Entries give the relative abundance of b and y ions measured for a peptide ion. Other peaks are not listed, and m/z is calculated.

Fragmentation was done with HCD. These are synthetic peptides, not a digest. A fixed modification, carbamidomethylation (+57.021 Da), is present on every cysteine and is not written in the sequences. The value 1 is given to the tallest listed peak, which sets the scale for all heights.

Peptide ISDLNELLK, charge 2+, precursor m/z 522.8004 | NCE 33
147.1128=0.070 (y1)
201.1234=0.170 (b2)
260.1969=0.080 (y2)
316.1503=0.070 (b3)
373.2809=0.080 (y3)
502.3235=0.060 (y4)
616.3665=0.120 (y5)
672.3199=0.080 (b6)
729.4505=0.180 (y6)
844.4775=0.430 (y7)
931.5095=1.000 (y8)

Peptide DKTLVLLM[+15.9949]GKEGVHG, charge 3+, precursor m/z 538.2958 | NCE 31
173.0921=0.130 (b3^2)
213.0982=0.480 (y2)
244.1292=0.650 (b2)
312.1666=0.030 (y3)
335.7103=0.020 (b6^2)
342.1772=0.050 (y7^2)
345.1768=0.270 (b3)
369.1881=0.110 (y4)
415.6949=0.210 (y8^2)
458.2609=0.140 (b4)
472.2369=0.310 (y9^2)
494.2808=0.140 (b9^2)
498.2307=0.120 (y5)
528.7789=0.590 (y10^2)
557.3293=0.190 (b5)
558.3283=0.040 (b10^2)
578.3132=0.600 (y11^2)
626.3256=0.040 (y6)
634.8552=0.560 (y12^2)
651.3603=0.030 (b12^2)
670.4134=0.270 (b6)
683.3471=0.450 (y7)
685.3790=1.000 (y13^2)
700.8945=0.050 (b13^2)
783.4974=0.090 (b7)
830.3825=0.340 (y8)
943.4666=0.210 (y9)
1056.5507=0.160 (y10)
1155.6190=0.050 (y11)

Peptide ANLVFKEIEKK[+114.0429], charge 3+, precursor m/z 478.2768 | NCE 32
186.0873=1.000 (b2)
261.1557=0.260 (y1)
299.1714=0.290 (b3)
389.2507=0.270 (y2)
398.2398=0.060 (b4)
444.7611=0.320 (y6^2)
518.2933=0.720 (y3)
545.3082=0.030 (b5)
567.8295=0.360 (y8^2)
624.3715=0.330 (y9^2)
631.3774=0.280 (y4)
681.3930=0.120 (y10^2)
760.4199=0.480 (y5)
802.4457=0.040 (b7)
888.5149=0.240 (y6)
915.5298=0.010 (b8)
1035.5834=0.200 (y7)
1044.5724=0.010 (b9)
1134.6517=0.040 (y8)

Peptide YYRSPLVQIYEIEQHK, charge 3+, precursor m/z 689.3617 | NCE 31
147.1128=0.263 (y1)
284.1717=0.263 (y2)
327.6821=0.026 (y5^2)
334.1635=0.211 (b5^2)
390.7056=0.184 (b6^2)
412.2303=0.105 (y3)
440.2398=0.184 (b7^2)
473.7351=0.158 (y7^2)
483.2350=0.026 (b3)
504.2691=0.395 (b8^2)
530.2771=0.053 (y8^2)
541.2729=0.263 (y4)
560.8111=0.105 (b9^2)
570.2671=0.079 (b4)
654.3569=0.395 (y5)
667.3198=0.026 (b5)
780.4039=1.000 (b6)
783.3995=0.526 (y6)
879.4723=0.763 (b7)
946.4629=0.921 (y7)
960.4861=0.026 (b15^2)
1007.5309=0.790 (b8)
1059.5470=0.395 (y8)
1120.6150=0.211 (b9)
1187.6055=0.132 (y9)
1412.7208=0.053 (b11)

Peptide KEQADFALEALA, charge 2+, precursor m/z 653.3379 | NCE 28
203.1390=0.420 (y2)
258.1448=0.010 (b2)
274.1761=0.070 (y3)
386.2034=0.030 (b3)
395.6901=0.130 (b7^2)
403.2187=0.030 (y4)
452.2322=0.300 (b8^2)
457.2405=0.040 (b4)
516.3028=0.010 (y5)
516.7535=1.000 (b9^2)
552.2720=0.430 (b10^2)
572.2675=0.060 (b5)
608.8140=0.030 (b11^2)
719.3359=0.080 (b6)
790.3730=0.390 (b7)
903.4570=0.320 (b8)
1032.4996=0.320 (b9)
1103.5367=0.820 (b10)

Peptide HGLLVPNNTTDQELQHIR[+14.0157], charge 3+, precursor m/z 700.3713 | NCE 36
189.1346=0.280 (y1)
195.0876=0.300 (b2)
220.1424=0.030 (y3^2)
302.2187=0.160 (y2)
308.1717=0.310 (b3)
421.2558=0.450 (b4)
439.2776=0.260 (y3)
520.3242=1.000 (b5)
526.7778=0.020 (y8^2)
567.3362=0.330 (y4)
680.4202=0.300 (y5)
731.4199=0.130 (b7)
790.3948=0.090 (y13^2)
809.4628=0.180 (y6)
845.4628=0.060 (b8)
937.5214=0.220 (y7)
1052.5483=0.290 (y8)
1153.5961=0.260 (y9)
1254.6437=0.070 (y10)
1579.7823=0.040 (y13)

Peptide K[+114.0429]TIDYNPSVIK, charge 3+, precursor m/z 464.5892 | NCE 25
147.1128=0.060 (y1)
260.1969=0.050 (y2)
272.1787=0.370 (y5^2)
286.6556=0.030 (b4^2)
329.2001=0.020 (y6^2)
344.1928=0.090 (b2)
359.2653=0.040 (y3)
368.1872=0.020 (b5^2)
410.7318=0.010 (y7^2)
425.2087=0.030 (b6^2)
446.2973=0.110 (y4)
457.2769=0.090 (b3)
543.3501=1.000 (y5)
572.3038=0.580 (b4)
575.3112=0.020 (y10^2)
657.3930=0.110 (y6)
735.3672=0.350 (b5)
820.4564=0.030 (y7)
849.4101=0.080 (b6)
935.4833=0.050 (y8)
946.4629=0.010 (b7)

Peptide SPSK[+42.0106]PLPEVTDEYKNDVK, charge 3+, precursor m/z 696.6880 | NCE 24
147.1128=0.050 (y1)
185.0921=0.040 (b2)
246.1812=0.220 (y2)
383.7083=0.010 (y6^2)
442.2296=0.180 (b4)
505.7431=0.010 (y8^2)
556.2669=0.030 (y9^2)
605.8011=0.030 (y10^2)
652.3665=0.060 (b6)
661.8273=0.010 (b12^2)
718.8488=0.290 (y12^2)
766.4094=0.020 (y6)
775.3909=0.040 (y13^2)
823.9172=1.000 (y14^2)
878.4618=0.080 (b8)
895.4520=0.020 (y7)
908.9700=0.070 (y15^2)
921.9415=0.320 (b16^2)
952.4860=0.140 (y16^2)
971.4756=0.020 (b17^2)
1010.4789=0.040 (y8)
1111.5266=0.050 (y9)
1436.6903=0.020 (y12)